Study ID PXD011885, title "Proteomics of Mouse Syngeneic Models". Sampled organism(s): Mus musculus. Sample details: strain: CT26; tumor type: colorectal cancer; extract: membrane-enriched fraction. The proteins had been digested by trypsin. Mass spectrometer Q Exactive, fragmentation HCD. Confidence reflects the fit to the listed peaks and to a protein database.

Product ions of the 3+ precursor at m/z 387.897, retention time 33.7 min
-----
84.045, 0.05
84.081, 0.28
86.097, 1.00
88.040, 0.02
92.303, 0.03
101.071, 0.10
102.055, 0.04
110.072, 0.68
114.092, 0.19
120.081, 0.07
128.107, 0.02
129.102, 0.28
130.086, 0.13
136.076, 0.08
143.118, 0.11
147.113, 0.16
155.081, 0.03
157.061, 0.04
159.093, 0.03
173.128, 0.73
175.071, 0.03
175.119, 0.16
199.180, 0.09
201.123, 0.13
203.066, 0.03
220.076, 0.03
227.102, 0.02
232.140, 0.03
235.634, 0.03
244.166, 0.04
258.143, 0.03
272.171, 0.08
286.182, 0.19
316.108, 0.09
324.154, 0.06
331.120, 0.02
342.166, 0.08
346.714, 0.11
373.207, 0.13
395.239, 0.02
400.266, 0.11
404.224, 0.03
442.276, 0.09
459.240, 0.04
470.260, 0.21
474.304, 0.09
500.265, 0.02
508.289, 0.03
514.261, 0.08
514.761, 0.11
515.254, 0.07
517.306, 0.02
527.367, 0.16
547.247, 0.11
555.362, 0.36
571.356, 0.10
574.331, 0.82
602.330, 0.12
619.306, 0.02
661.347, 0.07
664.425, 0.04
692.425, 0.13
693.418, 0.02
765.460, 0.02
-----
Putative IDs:
* RLTALHPPEK | confident, 99%
Modifications: none; Formula: C52H88N16O14; Cleavages seen: 5 of 9; From protein: Signal recognition particle receptor subunit alpha (Srpra, Q9DBG7); Residues: 469-478; Taxon: Mus musculus; Observed mass: 1160.669 Da; Residues whose order the peaks leave open: R1-A4, P8-E9
Identified fragments: Imm-E-18 = 84.05; Imm-K-17 = 84.08; Imm-L/I = 86.10; Imm-E = 102.06; Imm-H = 110.07; y1-18 = 129.10; y1-17 = 130.09; y1 = 147.11; y4(2+) = 235.63; y2-18 = 258.14; int. PPE = 324.15; b6(2+) = 346.71; y3 = 373.21; b7(2+) = 395.24; b4 = 442.28; y4 = 470.26; b9(2+) = 508.29; a5 = 527.37; b5 = 555.36; a6 = 664.43; b6 = 692.43